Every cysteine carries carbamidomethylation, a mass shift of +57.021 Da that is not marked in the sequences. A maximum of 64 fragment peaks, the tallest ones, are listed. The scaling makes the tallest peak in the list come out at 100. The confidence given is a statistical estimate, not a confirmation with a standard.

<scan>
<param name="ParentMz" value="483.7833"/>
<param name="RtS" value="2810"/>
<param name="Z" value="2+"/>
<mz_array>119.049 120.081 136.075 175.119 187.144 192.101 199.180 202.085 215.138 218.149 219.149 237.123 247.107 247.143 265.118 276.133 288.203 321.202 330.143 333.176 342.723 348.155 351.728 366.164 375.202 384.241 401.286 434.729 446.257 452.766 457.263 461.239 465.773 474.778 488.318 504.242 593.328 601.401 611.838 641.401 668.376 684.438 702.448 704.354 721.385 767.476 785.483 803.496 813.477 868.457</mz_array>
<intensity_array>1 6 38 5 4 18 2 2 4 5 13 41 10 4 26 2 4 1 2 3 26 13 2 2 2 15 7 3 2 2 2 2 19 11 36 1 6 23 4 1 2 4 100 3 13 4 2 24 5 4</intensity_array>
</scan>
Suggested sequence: YTTLSLLR
How sure: confident
Close rivals: nothing close
PTMs: none | Molecular formula: C44H75N11O13 | Precursor mass error: -2.6 ppm | Share of listed intensity explained: 72% | Cleavages seen: 7 of 7 | Protein match: Max dimerization protein 3 (MXD3, Q9BW11) | Position in protein: 93-100 | Order not shown by the fragments: none
Assignments:
imm. Y 136.075
y1 175.119
int TL-CO 187.144
int TL 215.138
a2 237.123
b2-H2O 247.107
b2 265.118
y2 288.203
y6-H2O++ 342.723
b3-H2O 348.155
y6++ 351.728
b3 366.164
y3 401.286
b4-H2O 461.239
p-H2O++ 474.778
y4 488.318
y5 601.401
y6-H2O 684.438
y6 702.448
y7-H2O 785.483
y7 803.496

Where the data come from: Sampled organism(s): Homo sapiens. The protease used was trypsin. MS2 fragmentation method: HCD.